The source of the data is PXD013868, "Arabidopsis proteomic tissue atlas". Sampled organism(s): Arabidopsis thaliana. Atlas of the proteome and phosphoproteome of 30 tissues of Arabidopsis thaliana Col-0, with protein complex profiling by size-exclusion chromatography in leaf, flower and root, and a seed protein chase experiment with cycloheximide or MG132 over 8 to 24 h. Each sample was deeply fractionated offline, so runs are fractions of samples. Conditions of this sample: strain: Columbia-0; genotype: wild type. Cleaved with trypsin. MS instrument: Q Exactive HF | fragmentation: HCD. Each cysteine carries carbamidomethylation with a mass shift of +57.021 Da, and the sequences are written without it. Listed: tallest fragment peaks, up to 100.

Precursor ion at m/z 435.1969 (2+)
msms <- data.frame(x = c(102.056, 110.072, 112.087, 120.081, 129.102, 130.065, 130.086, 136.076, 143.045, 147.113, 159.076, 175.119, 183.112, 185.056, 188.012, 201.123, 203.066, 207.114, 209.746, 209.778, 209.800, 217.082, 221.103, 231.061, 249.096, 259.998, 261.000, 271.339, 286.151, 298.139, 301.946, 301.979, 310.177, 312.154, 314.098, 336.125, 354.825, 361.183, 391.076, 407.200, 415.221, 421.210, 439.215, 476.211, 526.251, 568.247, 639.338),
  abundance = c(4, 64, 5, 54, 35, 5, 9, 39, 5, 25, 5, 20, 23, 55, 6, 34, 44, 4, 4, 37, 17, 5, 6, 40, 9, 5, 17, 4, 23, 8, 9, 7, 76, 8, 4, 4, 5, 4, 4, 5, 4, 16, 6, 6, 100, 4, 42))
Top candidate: DDISEYK [99%]
Formula: C37H56N8O16
Theoretical neutral mass: 868.3814 Da
Backbone bonds with an ion: 5 of 6
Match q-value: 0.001
Order not shown by the fragments: none
Assignments:
  102.056 Imm-E
  129.102 y1-H2O
  130.086 y1-NH3
  136.076 Imm-Y
  147.113 y1
  183.112 internal IS-H2O
  201.123 internal IS
  203.066 a2
  217.082 internal SE
  231.061 b2
  310.177 y2
  421.210 y3-H2O
  439.215 y3
  526.251 y4
  639.338 y5